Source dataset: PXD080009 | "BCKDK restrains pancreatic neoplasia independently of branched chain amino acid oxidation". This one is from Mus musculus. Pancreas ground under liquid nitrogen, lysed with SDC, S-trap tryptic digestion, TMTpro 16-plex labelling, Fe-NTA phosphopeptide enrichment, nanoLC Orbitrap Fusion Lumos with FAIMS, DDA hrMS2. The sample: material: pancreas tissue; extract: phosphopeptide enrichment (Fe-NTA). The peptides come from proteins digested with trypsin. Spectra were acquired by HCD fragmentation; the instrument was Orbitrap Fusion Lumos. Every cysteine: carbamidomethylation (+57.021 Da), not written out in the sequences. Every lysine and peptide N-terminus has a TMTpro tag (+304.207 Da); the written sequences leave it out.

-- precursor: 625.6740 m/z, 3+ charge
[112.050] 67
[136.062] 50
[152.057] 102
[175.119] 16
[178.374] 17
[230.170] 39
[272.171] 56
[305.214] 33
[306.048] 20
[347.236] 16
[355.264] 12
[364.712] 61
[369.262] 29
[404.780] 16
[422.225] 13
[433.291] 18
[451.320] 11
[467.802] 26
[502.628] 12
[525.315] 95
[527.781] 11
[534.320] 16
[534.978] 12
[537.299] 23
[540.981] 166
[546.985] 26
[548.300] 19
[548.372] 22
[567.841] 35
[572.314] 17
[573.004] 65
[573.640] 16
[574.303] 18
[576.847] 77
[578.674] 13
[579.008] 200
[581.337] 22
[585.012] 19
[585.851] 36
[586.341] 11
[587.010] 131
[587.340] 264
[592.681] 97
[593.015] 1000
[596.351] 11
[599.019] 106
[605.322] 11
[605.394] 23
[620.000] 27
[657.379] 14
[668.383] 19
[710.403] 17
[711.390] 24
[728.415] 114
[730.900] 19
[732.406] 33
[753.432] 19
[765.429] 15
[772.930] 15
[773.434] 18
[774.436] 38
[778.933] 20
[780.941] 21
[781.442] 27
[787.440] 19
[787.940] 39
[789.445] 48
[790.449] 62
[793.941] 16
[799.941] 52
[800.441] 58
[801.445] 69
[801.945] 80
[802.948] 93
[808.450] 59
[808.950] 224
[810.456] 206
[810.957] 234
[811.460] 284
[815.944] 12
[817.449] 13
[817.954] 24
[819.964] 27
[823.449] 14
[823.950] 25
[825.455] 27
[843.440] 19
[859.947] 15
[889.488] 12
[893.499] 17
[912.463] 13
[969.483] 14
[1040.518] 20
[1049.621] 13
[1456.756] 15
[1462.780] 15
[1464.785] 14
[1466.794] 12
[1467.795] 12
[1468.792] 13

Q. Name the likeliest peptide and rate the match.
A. KAGS[Phospho]DAAASRPR - firm, 99%

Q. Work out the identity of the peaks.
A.
175.119 → y1 +R
272.171 → y2 +P
586.341 → y5 +ASR
657.379 → y6 +A
728.415 → y7 +A
364.712 → y7^2
843.440 → y8 +D
422.225 → y8^2
369.262 → b1^2 +K
404.780 → b2^2 +A
433.291 → b3^2 +G
574.303 → b5^2 +S[Phospho]D
710.403 → y7-18
711.390 → y7-17
912.463 → y9-98
969.483 → y10-98
1040.518 → y11-98
467.802 → b4-98^2
1049.621 → b5-98
525.315 → b5-98^2
596.351 → b7-98^2
753.432 → b10-98^2
593.015 → prec-98^3
620.000 → prec-17^3
305.214 → tag ion

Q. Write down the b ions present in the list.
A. b1, b2, b3 and b5.